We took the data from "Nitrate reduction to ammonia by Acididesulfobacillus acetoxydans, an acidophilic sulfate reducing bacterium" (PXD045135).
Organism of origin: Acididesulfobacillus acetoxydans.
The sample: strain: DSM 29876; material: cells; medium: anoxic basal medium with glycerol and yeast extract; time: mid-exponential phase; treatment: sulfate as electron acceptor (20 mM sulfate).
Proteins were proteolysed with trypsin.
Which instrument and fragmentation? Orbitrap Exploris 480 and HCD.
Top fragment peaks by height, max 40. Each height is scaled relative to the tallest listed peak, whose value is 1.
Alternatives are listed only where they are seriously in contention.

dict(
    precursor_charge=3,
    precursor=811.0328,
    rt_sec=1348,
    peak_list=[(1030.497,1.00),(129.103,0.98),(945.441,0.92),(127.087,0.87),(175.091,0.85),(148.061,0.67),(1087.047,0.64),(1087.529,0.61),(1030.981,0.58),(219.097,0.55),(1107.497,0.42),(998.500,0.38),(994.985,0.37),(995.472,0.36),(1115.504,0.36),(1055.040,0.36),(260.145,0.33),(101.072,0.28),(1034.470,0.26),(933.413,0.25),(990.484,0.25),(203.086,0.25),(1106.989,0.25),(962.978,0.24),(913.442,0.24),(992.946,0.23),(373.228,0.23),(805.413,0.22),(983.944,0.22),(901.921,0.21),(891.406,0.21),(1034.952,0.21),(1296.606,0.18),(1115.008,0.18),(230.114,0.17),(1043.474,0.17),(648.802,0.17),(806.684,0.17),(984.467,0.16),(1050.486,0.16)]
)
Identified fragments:
y1 +E 148.061
y2 +A 219.097
y21++ 1115.008
b2 +AM 203.086
b10 1050.486
b11 +G 1107.497
b21++ 1106.989
b19-NH3++ 983.944
b20-NH3++ 1034.470
a2 175.091
imm. Q 101.072
y21++ 13C 1115.504
Peptide call: AMGGYDLRDAGKFM[Oxidation]NGPGETQAE (low)
Observed mass: 2430.077 Da